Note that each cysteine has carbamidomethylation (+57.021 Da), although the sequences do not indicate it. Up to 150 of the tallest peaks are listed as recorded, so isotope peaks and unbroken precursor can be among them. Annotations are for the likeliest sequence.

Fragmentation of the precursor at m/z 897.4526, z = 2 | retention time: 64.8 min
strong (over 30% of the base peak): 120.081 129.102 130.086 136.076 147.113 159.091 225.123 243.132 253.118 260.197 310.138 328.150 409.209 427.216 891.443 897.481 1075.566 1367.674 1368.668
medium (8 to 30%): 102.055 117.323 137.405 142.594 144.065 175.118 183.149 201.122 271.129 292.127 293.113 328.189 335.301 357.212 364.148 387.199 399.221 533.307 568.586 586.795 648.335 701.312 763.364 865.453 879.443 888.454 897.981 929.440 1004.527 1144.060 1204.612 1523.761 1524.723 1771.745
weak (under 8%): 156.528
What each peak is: 147.113 (y(1) +K); 260.197 (y(2) +L); 533.307 (y(4) +SW); 648.335 (y(5) +D); 763.364 (y(6) +D); 891.443 (y(7) +K); 1004.527 (y(8) +L); 1075.566 (y(9) +A); 1204.612 (y(10) +E); 1367.674 (y(11) +Y); 1523.761 (y(13) +GV); 271.129 (b(2) +(+42.01)-EV); 328.150 (b(3) +G); 427.216 (b(4) +V); 129.102 (y(1)-H2O); 130.086 (y(1)-NH3); 253.118 (b(2)-H2O); 310.138 (b(3)-H2O); 409.209 (b(4)-H2O); 701.312 (b(6)-H2O); 144.065 (a(1)); 243.132 (a(2)); 399.221 (a(4)); 888.454 (precursor-H2O^2); 293.113 (int(YE)); 357.212 (int(LKD)); 364.148 (int(YEA)); 387.199 (int(SWL)); 102.055 (immonium E); 136.076 (immonium Y); 159.091 (immonium W); 1368.668 (y(11) iso1)
Proposed sequence: (+42.01)-EVGVYEALKDDSWLK - 55%

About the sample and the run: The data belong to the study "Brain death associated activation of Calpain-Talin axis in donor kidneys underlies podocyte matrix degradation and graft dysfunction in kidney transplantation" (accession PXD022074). The sample originates from Homo sapiens. Recorded for this sample: run type: fraction series; material: kidney cortex biopsy, pooled; fraction: gel slice 16. The proteins were cleaved with trypsin. Instrument for these spectra: Q Exactive HF.